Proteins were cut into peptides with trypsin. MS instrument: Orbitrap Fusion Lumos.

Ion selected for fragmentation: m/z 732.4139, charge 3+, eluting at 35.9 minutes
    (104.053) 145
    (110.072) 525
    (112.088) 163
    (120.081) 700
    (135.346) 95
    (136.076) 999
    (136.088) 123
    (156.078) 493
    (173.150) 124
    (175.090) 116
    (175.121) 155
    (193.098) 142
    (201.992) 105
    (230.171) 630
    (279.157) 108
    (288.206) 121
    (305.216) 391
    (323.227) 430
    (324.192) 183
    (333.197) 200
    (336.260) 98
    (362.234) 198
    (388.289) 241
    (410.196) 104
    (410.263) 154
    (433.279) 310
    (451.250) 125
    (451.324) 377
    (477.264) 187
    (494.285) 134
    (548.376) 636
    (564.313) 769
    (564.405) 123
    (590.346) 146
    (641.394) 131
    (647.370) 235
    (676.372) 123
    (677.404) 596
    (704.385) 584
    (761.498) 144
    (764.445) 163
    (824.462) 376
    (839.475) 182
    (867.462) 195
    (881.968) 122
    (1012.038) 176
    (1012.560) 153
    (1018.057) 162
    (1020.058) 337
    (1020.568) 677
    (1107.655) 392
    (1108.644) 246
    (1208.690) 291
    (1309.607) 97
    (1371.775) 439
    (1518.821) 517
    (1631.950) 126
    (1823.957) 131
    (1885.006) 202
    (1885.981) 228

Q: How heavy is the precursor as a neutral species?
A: It is 2194.220 Da, since (m/z − 1.00728) × 3 gives that value.

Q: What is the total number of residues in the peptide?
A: 15 residues in total.

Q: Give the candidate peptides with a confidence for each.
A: [TMTpro]-GAMIFYTSGTTGRPK[TMTpro] (99%)

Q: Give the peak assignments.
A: 104.053: Imm-M, 112.088: Imm-R-NH3, 120.081: Imm-F, 136.076: Imm-Y, 305.216: whole tag, 362.234: b1, 433.279: b2, 451.324: y1, 548.376: y2, 564.313: b3, 677.404: b4, 761.498: y4, 824.462: b5, 881.968: y13(2+), 1107.655: y8, 1208.690: y9, 1371.775: y10, 1518.821: y11

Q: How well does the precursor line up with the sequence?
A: By calculation the m/z is 732.4095, which means an error of +6.1 ppm.